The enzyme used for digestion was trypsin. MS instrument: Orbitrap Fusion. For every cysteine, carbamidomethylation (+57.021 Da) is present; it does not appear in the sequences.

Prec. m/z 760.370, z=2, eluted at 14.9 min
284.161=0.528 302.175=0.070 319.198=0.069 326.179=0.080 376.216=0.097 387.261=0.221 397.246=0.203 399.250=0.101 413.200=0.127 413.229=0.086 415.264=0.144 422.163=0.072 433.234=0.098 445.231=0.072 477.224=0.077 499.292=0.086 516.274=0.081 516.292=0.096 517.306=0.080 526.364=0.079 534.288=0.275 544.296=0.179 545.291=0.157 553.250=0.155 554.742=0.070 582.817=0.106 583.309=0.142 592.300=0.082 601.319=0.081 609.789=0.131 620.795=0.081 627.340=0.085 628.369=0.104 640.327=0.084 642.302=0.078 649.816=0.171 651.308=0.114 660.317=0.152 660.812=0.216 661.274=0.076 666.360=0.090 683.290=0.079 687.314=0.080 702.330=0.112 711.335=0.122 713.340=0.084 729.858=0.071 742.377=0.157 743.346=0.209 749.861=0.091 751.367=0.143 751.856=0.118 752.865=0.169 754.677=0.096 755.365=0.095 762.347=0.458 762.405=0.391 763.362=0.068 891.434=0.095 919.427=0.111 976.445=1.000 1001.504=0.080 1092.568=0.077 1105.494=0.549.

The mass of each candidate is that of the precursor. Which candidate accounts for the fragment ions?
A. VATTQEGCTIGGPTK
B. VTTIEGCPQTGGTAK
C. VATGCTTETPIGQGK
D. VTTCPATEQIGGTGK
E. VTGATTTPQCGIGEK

Option B, VTTIEGCPQTGGTAK. Count of matched b and y ions: 0 for A, 13 for B, 1 for C, 3 for D and 1 for E.

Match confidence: almost certain, 99%
Annotated peaks:
284.161  b3-H2O
302.175  b3
319.198  y3
376.216  y4
397.246  b4-H2O
433.234  y5
445.231  int(TTIE)
516.274  y6-H2O
534.288  y6
544.296  b5
553.250  y11²⁺
583.309  b6-H2O
601.319  b6
609.789  y12²⁺
651.308  y13-H2O²⁺
660.317  y13²⁺
702.330  y14-NH3²⁺
742.377  y8-NH3
743.346  b7-H2O
751.367  p-H2O²⁺
751.856  p-NH3²⁺
919.427  y9
976.445  y10
1105.494  y11